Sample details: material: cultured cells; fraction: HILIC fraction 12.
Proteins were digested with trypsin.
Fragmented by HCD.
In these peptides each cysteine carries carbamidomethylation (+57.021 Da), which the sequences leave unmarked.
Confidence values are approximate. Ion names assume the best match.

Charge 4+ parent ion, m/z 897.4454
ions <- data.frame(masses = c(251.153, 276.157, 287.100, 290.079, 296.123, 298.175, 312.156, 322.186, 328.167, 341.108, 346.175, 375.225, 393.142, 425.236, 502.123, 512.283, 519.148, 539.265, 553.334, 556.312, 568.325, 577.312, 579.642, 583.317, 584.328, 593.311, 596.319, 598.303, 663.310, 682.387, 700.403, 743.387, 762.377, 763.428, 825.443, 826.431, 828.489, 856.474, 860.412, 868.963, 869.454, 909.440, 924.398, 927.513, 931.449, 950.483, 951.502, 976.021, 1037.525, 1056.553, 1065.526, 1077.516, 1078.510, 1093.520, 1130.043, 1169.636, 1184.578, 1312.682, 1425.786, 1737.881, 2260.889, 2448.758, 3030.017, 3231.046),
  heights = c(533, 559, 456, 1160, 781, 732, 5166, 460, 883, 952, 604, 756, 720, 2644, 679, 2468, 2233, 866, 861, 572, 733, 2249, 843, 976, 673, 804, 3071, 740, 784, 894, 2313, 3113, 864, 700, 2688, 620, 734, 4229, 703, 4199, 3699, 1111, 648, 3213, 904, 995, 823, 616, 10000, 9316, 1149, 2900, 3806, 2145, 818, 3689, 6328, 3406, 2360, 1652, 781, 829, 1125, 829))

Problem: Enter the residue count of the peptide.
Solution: Residue count: 30.

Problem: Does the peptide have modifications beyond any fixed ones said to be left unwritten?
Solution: The answer is no.

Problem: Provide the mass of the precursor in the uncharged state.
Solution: Using (m/z − 1.00728) × 4, the mass is 3585.752 Da.

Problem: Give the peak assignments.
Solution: 276.16 = y2, 290.08 = internal-CE, 312.16 = internal-PDV, 322.19 = internal-LAH, 328.17 = b3-H2O, 346.18 = b3, 375.23 = y3, 393.14 = internal-NDY, 425.24 = internal-PDVL, 512.28 = y4, 519.15 = internal-CEND, 553.33 = internal-PDVLK, 568.33 = a5, 579.64 = y15 3+, 583.32 = y5, 596.32 = b5, 663.31 = internal-PDELAH, 700.40 = internal-PDVLKF, 743.39 = b6, 825.44 = y7, 856.47 = b7, 868.96 = y15 2+, 927.51 = b8, 950.48 = y16 2+, 1037.53 = y9, 1056.55 = b9, 1169.64 = b10, 1184.58 = y10, 1312.68 = y11, 1425.79 = y12

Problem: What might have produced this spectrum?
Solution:
1) MTLLHFLAELCENDYPDVLKFPDELAHVEK, secure